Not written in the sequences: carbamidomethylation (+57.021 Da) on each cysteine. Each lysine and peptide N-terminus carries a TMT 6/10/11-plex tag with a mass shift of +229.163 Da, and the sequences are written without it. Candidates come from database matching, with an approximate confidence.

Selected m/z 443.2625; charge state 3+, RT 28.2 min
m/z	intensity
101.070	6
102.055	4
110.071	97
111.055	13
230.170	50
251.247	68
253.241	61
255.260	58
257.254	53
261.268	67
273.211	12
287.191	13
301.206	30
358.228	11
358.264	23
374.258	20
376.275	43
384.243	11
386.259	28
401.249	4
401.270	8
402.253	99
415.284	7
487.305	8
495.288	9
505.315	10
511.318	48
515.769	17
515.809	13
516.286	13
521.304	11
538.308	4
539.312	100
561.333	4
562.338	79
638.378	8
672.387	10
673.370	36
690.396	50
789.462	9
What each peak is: {"376.275": "y1+ +K", "505.315": "y2+ +E", "562.338": "y3+ +G", "690.396": "y4+ +Q", "789.462": "y5+ +V", "301.206": "b1+ +A", "402.253": "b2+ +T", "539.312": "b3+ +H", "638.378": "b4+ +V", "358.264": "y1-H2O+", "487.305": "y2-H2O+", "672.387": "y4-H2O+", "673.370": "y4-NH3+", "384.243": "b2-H2O+", "521.304": "b3-H2O+", "273.211": "a1+", "374.258": "a2+", "511.318": "a3+", "101.070": "Imm-Q", "102.055": "Imm-E", "110.071": "Imm-H", "230.170": "whole tag"}
Candidate: ATHVQGEK (0.99)
Modifications: only the fixed ones
Mass error: -0.4 ppm
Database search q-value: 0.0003
Protein match: Nesprin-1 (MGAL_10B088968, A0A8B6F2T3)
Position in protein: 548-555
Species: Mytilus galloprovincialis
Order not fixed by the main ion series: none

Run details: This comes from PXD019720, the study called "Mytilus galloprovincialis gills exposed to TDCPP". This sample is of Mytilus galloprovincialis origin. Experimental condition: run type: fraction series; material: gills; mixed conditions: control, solvent control (acetone) and TDCPP 10 µg/L at 7 and 28 days; extract: high pH reversed-phase peptide fraction; fraction: fraction 4. Protease used: trypsin. Data were collected on LTQ Orbitrap Elite.